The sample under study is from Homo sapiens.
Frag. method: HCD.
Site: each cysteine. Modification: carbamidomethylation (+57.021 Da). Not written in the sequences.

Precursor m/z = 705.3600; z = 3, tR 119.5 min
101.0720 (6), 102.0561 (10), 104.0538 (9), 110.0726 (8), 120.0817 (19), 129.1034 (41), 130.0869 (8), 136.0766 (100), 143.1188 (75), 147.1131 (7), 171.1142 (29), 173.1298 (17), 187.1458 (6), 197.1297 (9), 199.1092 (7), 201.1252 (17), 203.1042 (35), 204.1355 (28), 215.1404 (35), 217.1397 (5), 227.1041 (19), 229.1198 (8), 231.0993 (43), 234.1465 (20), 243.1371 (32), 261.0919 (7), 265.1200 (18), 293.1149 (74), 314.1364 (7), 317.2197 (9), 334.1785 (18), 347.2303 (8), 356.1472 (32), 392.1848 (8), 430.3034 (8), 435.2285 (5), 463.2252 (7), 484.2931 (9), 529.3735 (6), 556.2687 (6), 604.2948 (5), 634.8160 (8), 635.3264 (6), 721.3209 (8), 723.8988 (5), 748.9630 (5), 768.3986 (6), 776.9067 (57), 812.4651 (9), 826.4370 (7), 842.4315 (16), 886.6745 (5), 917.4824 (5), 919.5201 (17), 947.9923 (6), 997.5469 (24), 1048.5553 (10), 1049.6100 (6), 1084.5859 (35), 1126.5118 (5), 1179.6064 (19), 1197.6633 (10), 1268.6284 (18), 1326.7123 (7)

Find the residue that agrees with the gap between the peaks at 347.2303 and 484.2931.
With a residue mass of 137.0589, histidine (H) matches the gap of 137.0628.

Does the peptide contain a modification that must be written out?
The answer is no.

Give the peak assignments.
147.11 (y1), 234.15 (y2), 347.23 (y3), 484.29 (y4), 812.47 (y7), 997.55 (y9), 1084.59 (y10), 1197.66 (y11), 1326.71 (y12), 776.91 (y14^2+), 826.44 (y15^2+), 171.11 (b2), 334.18 (b3), 463.23 (b4), 129.10 (y1-H2O), 130.09 (y1-NH3), 768.40 (y14-NH3^2+), 143.12 (a2), 435.23 (a4), 356.15 (int. PEE), 392.18 (int. YEV), 556.27 (int. PEELS), 101.07 (imm(Q)), 102.06 (imm(E)), 110.07 (imm(H)), 136.08 (imm(Y))

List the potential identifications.
GIYEVPEELSGQTNIHLSK (confidence 90%)

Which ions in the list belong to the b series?
b2, b3 and b4.